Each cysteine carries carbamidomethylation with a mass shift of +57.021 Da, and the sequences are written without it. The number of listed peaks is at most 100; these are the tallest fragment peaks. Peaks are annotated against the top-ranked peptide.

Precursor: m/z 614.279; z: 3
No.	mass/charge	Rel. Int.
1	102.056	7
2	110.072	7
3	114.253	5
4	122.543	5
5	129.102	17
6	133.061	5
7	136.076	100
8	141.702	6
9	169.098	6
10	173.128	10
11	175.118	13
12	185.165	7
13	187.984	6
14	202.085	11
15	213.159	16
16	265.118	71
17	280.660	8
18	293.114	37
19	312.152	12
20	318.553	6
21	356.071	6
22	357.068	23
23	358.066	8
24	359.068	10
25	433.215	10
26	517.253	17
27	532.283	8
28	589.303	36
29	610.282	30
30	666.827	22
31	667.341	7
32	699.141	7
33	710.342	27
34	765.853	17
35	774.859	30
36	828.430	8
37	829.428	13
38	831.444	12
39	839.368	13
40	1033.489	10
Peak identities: {"y1": 175.118, "y4": 433.215, "y5": 532.283, "y6": 589.303, "y8": 831.444, "y10": 1033.489, "y10^2": 517.253, "y12^2": 610.282, "y13^2": 666.827, "y14^2": 710.342, "y15^2": 774.859, "b2": 293.114, "y15-H2O^2": 765.853, "a2": 265.118, "imm E": 102.056, "imm Y": 136.076}
Putative peptide: YEESLADSDNKGVNSGR
Reliability: 99%
Elemental formula: C74H117N23O32
Explained intensity: 67%
Organism: Mus musculus
Neutral mass: 1839.815 Da

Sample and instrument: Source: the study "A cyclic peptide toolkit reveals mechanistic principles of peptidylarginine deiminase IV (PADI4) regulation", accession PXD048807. The sample was taken from Mus musculus. Sample details: strain: E14 mouse embryonic stem cells; material: cell lysate; genotype: stable expression of human PADI4; extract: cyclic peptide pull-down. Protease: trypsin. The spectra come from Q Exactive, and fragmentation was by HCD.